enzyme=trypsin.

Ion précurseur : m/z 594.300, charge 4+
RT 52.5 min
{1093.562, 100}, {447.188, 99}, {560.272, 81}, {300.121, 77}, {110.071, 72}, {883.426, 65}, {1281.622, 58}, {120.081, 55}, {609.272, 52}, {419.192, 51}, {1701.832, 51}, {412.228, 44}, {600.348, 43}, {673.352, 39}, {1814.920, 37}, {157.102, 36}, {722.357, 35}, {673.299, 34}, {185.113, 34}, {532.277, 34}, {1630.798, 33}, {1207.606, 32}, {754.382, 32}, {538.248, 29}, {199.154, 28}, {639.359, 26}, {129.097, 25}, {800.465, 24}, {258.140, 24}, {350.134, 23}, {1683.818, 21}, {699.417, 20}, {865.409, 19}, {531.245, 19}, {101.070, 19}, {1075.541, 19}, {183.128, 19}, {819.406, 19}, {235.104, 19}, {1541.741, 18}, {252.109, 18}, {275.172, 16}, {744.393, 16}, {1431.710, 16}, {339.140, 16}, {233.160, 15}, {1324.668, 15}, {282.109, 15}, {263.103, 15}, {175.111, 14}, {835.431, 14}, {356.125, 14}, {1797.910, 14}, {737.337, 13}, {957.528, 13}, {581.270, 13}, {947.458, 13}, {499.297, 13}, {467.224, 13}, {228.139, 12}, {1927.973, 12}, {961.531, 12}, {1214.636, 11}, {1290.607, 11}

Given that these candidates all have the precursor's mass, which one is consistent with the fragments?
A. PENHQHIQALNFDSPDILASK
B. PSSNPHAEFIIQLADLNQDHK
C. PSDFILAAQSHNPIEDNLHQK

Answer: C
b and y ions with a match: 0 for A, 1 for B and 17 for C.

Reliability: very high, 99%
Identified fragments:
- immonium Q, 101.07
- immonium H, 110.07
- immonium F, 120.08
- int(HN), 252.11
- int(DF), 263.10
- y2, 275.17
- b3-H2O, 282.11
- b3, 300.12
- int(SHN), 339.14
- int(SDF), 350.13
- y3, 412.23
- a4, 419.19
- b4, 447.19
- a5, 532.28
- b5, 560.27
- y5, 639.36
- b6, 673.35
- b7, 744.39
- y6, 754.38
- y7-H2O, 865.41
- y7, 883.43
- y9-H2O, 1075.54
- y9, 1093.56
- y10, 1207.61
- b12, 1281.62
- y12, 1431.71
- y13-H2O, 1541.74
- y14, 1630.80
- y15-H2O, 1683.82
- y15, 1701.83
- y16-NH3, 1797.91
- y16, 1814.92